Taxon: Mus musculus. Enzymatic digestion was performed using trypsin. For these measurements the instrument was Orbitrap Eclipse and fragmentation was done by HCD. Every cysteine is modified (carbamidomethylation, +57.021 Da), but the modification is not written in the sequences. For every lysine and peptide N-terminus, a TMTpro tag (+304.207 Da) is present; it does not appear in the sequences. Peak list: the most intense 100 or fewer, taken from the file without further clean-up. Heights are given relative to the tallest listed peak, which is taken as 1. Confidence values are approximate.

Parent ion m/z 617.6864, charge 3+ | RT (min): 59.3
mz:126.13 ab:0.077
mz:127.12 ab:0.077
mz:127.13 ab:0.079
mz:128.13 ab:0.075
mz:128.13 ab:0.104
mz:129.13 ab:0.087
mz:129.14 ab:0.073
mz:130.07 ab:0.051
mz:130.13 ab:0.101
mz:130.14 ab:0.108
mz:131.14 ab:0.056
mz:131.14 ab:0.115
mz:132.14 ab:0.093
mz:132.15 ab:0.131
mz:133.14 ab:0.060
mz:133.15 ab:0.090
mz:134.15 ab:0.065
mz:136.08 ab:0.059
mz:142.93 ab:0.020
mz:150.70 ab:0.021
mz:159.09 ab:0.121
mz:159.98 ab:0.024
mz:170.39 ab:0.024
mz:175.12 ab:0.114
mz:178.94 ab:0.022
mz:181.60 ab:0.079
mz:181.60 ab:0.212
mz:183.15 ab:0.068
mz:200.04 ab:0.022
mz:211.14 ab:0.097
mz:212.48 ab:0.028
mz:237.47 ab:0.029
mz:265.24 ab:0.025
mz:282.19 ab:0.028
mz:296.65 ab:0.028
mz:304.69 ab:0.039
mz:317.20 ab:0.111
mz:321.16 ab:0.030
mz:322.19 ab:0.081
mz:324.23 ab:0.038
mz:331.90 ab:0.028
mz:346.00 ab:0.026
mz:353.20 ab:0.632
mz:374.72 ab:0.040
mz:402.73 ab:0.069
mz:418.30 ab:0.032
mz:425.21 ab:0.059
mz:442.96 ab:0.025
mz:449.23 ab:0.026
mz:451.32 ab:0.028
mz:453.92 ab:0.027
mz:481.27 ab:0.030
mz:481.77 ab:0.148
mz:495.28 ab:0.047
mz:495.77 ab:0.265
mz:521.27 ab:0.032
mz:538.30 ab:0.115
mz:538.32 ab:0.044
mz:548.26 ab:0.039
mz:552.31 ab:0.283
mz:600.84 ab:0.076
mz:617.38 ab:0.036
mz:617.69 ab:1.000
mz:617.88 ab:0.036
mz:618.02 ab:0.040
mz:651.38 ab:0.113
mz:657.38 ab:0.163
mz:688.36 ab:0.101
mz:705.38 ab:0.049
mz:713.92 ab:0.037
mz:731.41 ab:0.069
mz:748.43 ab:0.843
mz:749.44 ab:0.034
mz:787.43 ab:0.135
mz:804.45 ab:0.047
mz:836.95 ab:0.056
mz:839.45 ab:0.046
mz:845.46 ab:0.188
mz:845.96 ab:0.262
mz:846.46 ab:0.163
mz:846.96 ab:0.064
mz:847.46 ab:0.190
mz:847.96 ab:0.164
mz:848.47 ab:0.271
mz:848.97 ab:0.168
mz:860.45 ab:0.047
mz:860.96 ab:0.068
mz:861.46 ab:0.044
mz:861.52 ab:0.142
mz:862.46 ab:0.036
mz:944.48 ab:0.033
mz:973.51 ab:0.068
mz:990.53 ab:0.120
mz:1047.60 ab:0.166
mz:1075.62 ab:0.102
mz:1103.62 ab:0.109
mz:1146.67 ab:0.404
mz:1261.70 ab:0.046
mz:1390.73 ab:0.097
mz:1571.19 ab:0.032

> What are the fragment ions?
175.12 [y1], 425.21 [y3], 538.30 [y4], 651.38 [y5], 748.43 [y6], 374.72 [y6^2], 861.52 [y7], 1047.60 [y8], 1146.67 [y9], 1261.70 [y10], 1390.73 [y11], 705.38 [b3], 353.20 [b3^2], 804.45 [b4], 402.73 [b4^2], 990.53 [b5], 495.77 [b5^2], 1103.62 [b6], 552.31 [b6^2], 600.84 [b7^2], 657.38 [b8^2], 713.92 [b9^2], 321.16 [y2-NH3], 521.27 [y4-NH3], 731.41 [y6-NH3], 688.36 [b3-NH3], 787.43 [b4-NH3], 973.51 [b5-NH3], 1075.62 [a6], 617.69 [p^3], 183.15 [int. LP-CO], 211.14 [int. LP], 324.23 [int. LPL], 136.08 [imm. Y], 159.09 [imm. W], 126.13 [reporter ion], 127.12 [reporter ion], 127.13 [reporter ion], 128.13 [reporter ion], 128.13 [reporter ion], 129.13 [reporter ion], 129.14 [reporter ion], 130.13 [reporter ion], 130.14 [reporter ion], 131.14 [reporter ion], 131.14 [reporter ion], 132.14 [reporter ion], 132.15 [reporter ion], 133.14 [reporter ion], 133.15 [reporter ion], 134.15 [reporter ion], 618.02 [p^3 isotope], 749.44 [y6 isotope]

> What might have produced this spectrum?
  REDVWLPLISYR (prob. 0.99)